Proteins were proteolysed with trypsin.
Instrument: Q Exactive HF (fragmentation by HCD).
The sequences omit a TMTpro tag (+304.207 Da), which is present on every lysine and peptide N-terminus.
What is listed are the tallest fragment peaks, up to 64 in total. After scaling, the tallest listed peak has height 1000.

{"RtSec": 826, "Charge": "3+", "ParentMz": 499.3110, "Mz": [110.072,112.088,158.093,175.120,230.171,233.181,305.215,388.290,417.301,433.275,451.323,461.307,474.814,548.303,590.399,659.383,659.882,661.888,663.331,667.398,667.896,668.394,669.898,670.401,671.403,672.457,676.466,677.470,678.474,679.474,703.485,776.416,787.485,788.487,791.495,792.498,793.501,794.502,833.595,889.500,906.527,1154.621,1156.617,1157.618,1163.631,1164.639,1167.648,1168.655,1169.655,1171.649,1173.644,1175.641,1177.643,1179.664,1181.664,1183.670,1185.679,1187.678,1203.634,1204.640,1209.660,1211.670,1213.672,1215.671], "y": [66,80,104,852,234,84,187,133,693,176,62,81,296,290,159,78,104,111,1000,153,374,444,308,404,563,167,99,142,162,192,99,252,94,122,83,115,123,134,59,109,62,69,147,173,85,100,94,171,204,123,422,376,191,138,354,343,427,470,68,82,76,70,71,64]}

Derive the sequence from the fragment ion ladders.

The precursor sits at m/z 499.3110 with charge 3+, so the neutral mass is 1494.911 Da.

Take a proton (1.007) as the start and read the b series from the N-terminus:
b1 433.275: +432.268 = Q with the terminal +304.21
b2 548.303: +115.028 = D
b3 663.331: +115.028 = D
b4 776.416: +113.085 = L/I
b5 889.500: +113.084 = L/I
MH+ minus water minus the last b ion: 588.41 = possibly K(+304.21) + R (order not shown)

Partial sequence: QDDLL[gap 588.41]. Each L may be isoleucine.

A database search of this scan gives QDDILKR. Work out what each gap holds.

Gap 588.41 -> K[TMTpro]R (588.403)
Calculated mass 1494.902 Da; observed 1494.911 Da.

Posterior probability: 98%
Fragment matches: 175.120 -> y1+ | 833.595 -> y4+ | 417.301 -> y4++ | 474.814 -> y5++ | 433.275 -> b1+ | 548.303 -> b2+ | 663.331 -> b3+ | 776.416 -> b4+ | 889.500 -> b5+ | 158.093 -> y1-NH3+ | 590.399 -> y2-NH3+ | 703.485 -> y3-NH3+ | 112.088 -> imm R-NH3 | 305.215 -> whole tag